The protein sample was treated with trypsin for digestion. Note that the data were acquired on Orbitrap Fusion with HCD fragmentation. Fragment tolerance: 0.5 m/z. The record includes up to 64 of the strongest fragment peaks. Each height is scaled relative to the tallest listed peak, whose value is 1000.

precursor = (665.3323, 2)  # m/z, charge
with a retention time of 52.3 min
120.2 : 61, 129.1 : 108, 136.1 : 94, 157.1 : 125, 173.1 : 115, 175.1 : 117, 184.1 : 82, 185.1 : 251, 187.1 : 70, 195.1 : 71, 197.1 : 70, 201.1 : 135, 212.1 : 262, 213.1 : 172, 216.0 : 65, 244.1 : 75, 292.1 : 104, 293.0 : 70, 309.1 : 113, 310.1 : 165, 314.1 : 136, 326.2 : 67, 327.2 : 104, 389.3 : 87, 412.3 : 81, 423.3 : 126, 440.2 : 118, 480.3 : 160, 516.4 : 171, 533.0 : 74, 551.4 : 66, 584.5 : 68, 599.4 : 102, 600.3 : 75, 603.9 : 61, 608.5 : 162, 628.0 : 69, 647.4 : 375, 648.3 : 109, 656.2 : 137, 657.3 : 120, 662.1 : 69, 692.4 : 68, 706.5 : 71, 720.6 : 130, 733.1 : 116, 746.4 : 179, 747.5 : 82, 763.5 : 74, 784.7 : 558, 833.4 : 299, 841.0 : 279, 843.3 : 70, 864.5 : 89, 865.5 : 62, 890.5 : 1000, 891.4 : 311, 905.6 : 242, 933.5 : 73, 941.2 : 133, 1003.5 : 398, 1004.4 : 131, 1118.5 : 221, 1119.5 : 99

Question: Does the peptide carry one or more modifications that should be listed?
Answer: None.

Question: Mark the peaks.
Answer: 175.1 (y(1) +R); 516.4 (y(4) +NQV); 647.4 (y(5) +M); 746.4 (y(6) +V); 833.4 (y(7) +S); 890.5 (y(8) +G); 1003.5 (y(9) +L); 1118.5 (y(10) +D); 608.5 (y(11) 2+ +P); 212.1 (b(2) +NP); 327.2 (b(3) +D); 440.2 (b(4) +L); 157.1 (y(1)-H2O); 195.1 (b(2)-NH3); 309.1 (b(3)-H2O); 310.1 (b(3)-NH3); 423.3 (b(4)-NH3); 480.3 (b(5)-NH3); 184.1 (a(2)); 412.3 (a(4)); 656.2 (precursor-H2O 2+); 648.3 (y(5) 13C); 747.5 (y(6) 13C); 891.4 (y(8) 13C); 1004.4 (y(9) 13C); 1119.5 (y(10) 13C)

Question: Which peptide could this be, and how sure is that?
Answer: NPDLGSVMNQVR, 0.99

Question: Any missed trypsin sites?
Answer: Zero missed sites.

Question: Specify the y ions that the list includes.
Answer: y1, y4, y5, y6, y7, y8, y9, y10 and y11.

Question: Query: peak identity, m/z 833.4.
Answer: That's y(7) at m/z 833.4, in other words the last 7 residues (SVMNQVR), charge 1+.